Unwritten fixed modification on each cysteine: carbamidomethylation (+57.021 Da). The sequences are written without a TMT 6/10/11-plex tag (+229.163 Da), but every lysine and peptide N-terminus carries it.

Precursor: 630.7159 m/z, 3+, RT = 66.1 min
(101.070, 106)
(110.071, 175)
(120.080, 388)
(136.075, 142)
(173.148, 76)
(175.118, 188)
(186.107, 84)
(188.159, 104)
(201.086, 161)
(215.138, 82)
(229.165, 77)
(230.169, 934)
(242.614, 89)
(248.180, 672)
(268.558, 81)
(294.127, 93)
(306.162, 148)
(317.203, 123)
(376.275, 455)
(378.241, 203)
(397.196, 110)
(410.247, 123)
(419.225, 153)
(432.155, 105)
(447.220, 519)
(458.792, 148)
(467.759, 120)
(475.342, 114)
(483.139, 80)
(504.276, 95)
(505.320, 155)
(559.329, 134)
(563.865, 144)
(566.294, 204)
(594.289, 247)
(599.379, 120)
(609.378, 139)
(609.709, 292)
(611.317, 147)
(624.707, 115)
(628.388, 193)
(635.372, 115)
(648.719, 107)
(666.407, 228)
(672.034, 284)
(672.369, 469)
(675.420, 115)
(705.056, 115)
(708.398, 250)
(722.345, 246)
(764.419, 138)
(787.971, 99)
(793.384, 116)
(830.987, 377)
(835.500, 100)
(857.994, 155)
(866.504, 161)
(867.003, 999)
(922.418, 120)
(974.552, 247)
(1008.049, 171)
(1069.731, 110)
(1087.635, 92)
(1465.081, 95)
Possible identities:
1. SLEKPLECVK - 0.99
Elemental formula: C76[13C]12H151N16[15N]3O23S | Calculated monoisotopic mass: 1889.1265 Da | Precursor mass error: -0.3 ppm | Cleavages seen: 7 of 9 | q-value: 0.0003 | From protein: Thrombospondin type 1 domain containing 7A (THSD7A, A0ABI7W173) | Taxon: Felis catus | Neutral mass: 1889.126 Da | Residues whose order the peaks leave open: L2-E3, P5-L6
Assignments: tag ion at 230.17, y(1) at 376.28, b(8) 2+ at 708.40, y(6) at 974.55, y(7) 2+ at 666.41, b(7) 2+ at 628.39, b(4) 2+ at 458.79, b(6) 2+ at 563.87, y(4) at 764.42, b(3) at 559.33, b(1) at 317.20, precursor-H2O 3+ at 624.71, y(3) at 635.37, y(2) at 475.34

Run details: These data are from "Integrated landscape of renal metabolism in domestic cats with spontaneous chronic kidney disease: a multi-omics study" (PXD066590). Source species: Felis catus. Proteins were cut into peptides with trypsin. Instrument for these spectra: Orbitrap Fusion Lumos.